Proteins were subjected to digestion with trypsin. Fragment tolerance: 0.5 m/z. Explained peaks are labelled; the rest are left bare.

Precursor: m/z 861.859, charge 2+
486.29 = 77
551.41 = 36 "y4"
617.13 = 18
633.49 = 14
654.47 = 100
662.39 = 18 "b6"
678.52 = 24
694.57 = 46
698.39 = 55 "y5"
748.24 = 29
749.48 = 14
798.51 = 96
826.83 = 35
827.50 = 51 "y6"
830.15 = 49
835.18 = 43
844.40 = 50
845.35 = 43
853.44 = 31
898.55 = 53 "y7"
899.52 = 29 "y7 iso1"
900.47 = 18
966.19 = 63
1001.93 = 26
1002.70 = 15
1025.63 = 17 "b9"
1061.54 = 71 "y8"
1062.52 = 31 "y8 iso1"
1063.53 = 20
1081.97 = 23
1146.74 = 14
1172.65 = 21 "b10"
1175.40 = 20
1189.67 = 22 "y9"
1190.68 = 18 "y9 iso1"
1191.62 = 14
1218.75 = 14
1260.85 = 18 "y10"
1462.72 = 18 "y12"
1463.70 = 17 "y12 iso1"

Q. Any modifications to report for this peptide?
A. Yes, report oxidation on M2 and carbamidomethylation on C11.

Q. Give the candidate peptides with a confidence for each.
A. IM(ox)DSAQYAEFC(cam)ESR (0.99)